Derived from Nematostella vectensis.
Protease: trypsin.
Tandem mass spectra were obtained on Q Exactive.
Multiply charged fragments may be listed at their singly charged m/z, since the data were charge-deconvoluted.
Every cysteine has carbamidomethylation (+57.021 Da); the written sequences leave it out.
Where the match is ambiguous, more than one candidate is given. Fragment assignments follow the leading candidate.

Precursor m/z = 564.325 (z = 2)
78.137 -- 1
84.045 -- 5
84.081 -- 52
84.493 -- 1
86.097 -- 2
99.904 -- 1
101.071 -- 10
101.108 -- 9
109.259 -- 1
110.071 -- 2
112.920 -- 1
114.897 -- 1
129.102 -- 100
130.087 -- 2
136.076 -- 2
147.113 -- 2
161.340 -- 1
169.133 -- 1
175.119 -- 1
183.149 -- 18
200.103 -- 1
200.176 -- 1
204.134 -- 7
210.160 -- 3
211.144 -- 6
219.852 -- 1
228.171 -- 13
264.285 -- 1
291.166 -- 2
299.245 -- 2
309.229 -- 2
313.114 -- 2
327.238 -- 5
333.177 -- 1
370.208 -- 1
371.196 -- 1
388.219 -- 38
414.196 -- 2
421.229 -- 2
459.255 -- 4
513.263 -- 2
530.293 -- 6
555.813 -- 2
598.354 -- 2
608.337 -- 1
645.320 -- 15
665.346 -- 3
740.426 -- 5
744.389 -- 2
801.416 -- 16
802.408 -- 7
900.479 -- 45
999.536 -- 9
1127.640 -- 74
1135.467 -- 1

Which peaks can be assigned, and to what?
K-NH3 immonium (84.081), a1 (101.108), y1-H2O (129.102), y1-NH3 (130.087), y1 (147.113), a2 (200.176), y2 (204.134), b2-H2O (210.160), b2-NH3 (211.144), b2 (228.171), y3 (291.166), a3 (299.245), b3-H2O (309.229), b3 (327.238), y4-H2O (370.208), y4-NH3 (371.196), y4 (388.219), y5 (459.255), y6-NH3 (513.263), y6 (530.293), prec-NH3 2+ (555.813), b6 (598.354), y7 (645.320), b8 (740.426), y8 (744.389), y9 (801.416), y10 (900.479), y11 (999.536), prec (1127.640)

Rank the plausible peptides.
{"KVVGVDAAPSGK": 0.99}

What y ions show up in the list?
y1, y2, y3, y4, y5, y6, y7, y8, y9, y10 and y11.